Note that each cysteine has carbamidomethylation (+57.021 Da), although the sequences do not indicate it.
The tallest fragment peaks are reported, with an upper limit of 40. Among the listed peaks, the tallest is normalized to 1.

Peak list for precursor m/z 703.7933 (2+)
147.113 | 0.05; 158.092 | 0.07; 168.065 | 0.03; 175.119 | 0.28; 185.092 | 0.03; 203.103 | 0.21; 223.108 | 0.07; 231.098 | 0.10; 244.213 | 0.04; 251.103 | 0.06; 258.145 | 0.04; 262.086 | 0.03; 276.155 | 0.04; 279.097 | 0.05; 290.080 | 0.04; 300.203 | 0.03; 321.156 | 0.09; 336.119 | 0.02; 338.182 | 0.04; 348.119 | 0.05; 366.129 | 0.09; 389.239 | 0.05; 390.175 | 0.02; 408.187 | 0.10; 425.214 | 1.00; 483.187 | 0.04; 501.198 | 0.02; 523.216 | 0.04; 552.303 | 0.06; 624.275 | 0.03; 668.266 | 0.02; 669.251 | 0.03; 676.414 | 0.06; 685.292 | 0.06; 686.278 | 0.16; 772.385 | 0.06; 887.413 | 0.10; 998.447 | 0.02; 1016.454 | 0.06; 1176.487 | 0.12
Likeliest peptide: TECEN(+0.98)GYYLEK (99%)
Modifications: deamidation on N5 | Monoisotopic mass: 1405.5708 Da | Precursor mass error: +0.9 ppm | Bond coverage: 8 of 10 | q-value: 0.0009 | Protein: EGF-like domain-containing protein (EHI_006980, A0A8U0WPN4) | Protein positions: 328-338 | Neutral mass: 1405.572 Da
What each peak is: 147.113 y1, 203.103 a2, 231.098 b2, 258.145 y2-H2O, 276.155 y2, 336.119 internal N(+0.98)GY, 389.239 y3, 552.303 y4, 772.385 y6, 887.413 y7, 998.447 y8-H2O, 1016.454 y8, 1176.487 y9

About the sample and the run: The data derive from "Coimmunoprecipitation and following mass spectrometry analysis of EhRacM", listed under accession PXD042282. Taxonomy: Entamoeba histolytica HM-1:IMSS. Sample conditions: strain: HM-1:IMSS; material: trophozoites; genotype: HA-EhRacM overexpression; treatment: DSP crosslinking; medium: BIS medium; extract: anti-HA co-immunoprecipitation eluate. Cleavage enzyme: trypsin. Instrument | Orbitrap Fusion Lumos.